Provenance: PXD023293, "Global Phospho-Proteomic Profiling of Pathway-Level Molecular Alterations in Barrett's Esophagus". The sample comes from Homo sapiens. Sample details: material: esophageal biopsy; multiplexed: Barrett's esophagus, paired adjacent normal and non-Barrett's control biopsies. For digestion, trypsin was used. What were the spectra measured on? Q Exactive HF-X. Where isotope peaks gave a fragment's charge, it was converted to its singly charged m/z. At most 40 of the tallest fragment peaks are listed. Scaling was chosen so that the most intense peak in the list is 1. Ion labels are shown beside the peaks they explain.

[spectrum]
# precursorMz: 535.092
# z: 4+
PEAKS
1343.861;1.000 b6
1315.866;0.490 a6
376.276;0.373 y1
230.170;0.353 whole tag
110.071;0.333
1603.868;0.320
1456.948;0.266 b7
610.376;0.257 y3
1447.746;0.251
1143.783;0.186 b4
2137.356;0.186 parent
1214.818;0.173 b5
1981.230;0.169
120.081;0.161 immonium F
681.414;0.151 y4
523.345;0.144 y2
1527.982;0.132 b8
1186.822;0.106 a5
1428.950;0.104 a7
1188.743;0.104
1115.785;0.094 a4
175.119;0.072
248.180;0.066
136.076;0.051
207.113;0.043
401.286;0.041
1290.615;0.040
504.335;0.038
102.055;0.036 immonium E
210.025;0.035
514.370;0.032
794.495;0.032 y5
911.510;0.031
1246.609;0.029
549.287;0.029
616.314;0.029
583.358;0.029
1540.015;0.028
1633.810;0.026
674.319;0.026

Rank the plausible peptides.
1. (tmt)-K(tmt)K(tmt)AQAELASFK(tmt) [very high, 99%]

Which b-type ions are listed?
b4, b5, b6, b7 and b8.

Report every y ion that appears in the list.
y1, y2, y3, y4 and y5.